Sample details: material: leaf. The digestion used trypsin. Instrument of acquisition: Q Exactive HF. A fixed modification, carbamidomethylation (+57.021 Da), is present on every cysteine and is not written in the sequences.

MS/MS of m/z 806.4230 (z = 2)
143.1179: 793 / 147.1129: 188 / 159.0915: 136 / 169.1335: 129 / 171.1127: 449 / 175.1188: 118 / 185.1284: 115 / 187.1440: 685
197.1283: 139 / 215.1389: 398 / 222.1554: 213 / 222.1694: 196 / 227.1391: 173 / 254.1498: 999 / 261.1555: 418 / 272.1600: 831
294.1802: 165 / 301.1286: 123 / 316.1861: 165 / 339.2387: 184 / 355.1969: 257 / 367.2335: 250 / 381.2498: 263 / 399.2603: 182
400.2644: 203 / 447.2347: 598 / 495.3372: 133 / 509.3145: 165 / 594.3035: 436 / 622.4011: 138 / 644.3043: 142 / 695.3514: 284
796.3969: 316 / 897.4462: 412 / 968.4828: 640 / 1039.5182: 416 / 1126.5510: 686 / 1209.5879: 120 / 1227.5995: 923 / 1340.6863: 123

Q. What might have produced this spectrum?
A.
1) GITITSAATTTFWNK 99%

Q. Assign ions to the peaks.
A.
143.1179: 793 a2 / 147.1129: 188 y1 / 159.0915: 136 immonium W / 169.1335: 129 unknown / 171.1127: 449 b2 / 175.1188: 118 unknown / 185.1284: 115 unknown / 187.1440: 685 int. IT-CO
197.1283: 139 int. IT-H2O / 215.1389: 398 int. IT / 222.1554: 213 unknown / 222.1694: 196 unknown / 227.1391: 173 unknown / 254.1498: 999 b3-H2O / 261.1555: 418 y2 / 272.1600: 831 b3
294.1802: 165 unknown / 301.1286: 123 int. WN / 316.1861: 165 int. TIT / 339.2387: 184 unknown / 355.1969: 257 unknown / 367.2335: 250 b4-H2O / 381.2498: 263 unknown / 399.2603: 182 unknown
400.2644: 203 unknown / 447.2347: 598 y3 / 495.3372: 133 unknown / 509.3145: 165 unknown / 594.3035: 436 y4 / 622.4011: 138 unknown / 644.3043: 142 unknown / 695.3514: 284 y5
796.3969: 316 y6 / 897.4462: 412 y7 / 968.4828: 640 y8 / 1039.5182: 416 y9 / 1126.5510: 686 y10 / 1209.5879: 120 y11-H2O / 1227.5995: 923 y11 / 1340.6863: 123 y12